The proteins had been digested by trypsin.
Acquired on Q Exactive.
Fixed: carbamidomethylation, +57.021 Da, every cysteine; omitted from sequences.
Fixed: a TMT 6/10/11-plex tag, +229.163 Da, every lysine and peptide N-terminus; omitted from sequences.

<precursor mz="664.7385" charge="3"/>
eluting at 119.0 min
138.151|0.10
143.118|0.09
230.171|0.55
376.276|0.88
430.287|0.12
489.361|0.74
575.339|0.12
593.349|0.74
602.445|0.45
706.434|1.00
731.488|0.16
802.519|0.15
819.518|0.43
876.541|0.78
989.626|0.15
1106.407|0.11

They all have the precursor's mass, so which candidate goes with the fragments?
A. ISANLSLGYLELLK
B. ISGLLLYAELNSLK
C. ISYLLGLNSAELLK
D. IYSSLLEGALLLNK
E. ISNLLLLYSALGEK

The answer is C. Matched b and y ions stand at 5 for A, 4 for B, 11 for C, 2 for D and 2 for E.

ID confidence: near certain
Peak assignments: 706.434 [b4], 376.276 [y1], 876.541 [b6], 489.361 [y2], 593.349 [b3], 230.171 [tag ion], 602.445 [y3], 819.518 [b5], 731.488 [y4], 802.519 [y5], 989.626 [b7], 430.287 [b2], 575.339 [b3-H2O]